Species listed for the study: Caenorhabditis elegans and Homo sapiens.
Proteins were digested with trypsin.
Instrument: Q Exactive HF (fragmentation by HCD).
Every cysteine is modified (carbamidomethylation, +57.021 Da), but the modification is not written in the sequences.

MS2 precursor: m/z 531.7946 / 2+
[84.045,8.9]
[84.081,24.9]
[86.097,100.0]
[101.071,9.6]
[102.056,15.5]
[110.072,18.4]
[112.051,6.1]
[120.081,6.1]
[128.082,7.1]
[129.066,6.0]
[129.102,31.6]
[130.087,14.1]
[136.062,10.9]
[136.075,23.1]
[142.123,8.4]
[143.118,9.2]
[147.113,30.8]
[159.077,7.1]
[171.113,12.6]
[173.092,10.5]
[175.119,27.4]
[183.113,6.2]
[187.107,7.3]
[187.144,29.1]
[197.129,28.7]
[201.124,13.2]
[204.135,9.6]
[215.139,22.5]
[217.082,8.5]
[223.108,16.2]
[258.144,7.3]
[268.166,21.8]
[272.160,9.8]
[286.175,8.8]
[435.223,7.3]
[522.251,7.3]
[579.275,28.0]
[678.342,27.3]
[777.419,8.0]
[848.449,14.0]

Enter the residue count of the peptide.
A total of 12 residues.

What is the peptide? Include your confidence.
* ITAVVGSSGSGK, probability 99%

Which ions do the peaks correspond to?
147.113 y1+ +K
204.135 y2+ +G
435.223 y5+ +SGS
522.251 y6+ +S
579.275 y7+ +G
678.342 y8+ +V
848.449 y10+ +AV
215.139 b2+ +IT
286.175 b3+ +A
129.102 y1-H2O+
130.087 y1-NH3+
187.107 y2-NH3+
197.129 b2-H2O+
268.166 b3-H2O+
187.144 a2+
143.118 int. AV-CO
171.113 int. AV
173.092 int. TA
272.160 int. TAV
84.081 immonium K-NH3
86.097 immonium L/I

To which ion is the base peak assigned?
Peak at m/z 86.097, assigned immonium L/I: the immonium ion of leucine or isoleucine.

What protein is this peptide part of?
ABC transmembrane type-1 domain-containing protein (haf-3, O17895, Caenorhabditis elegans), residues 443 to 454.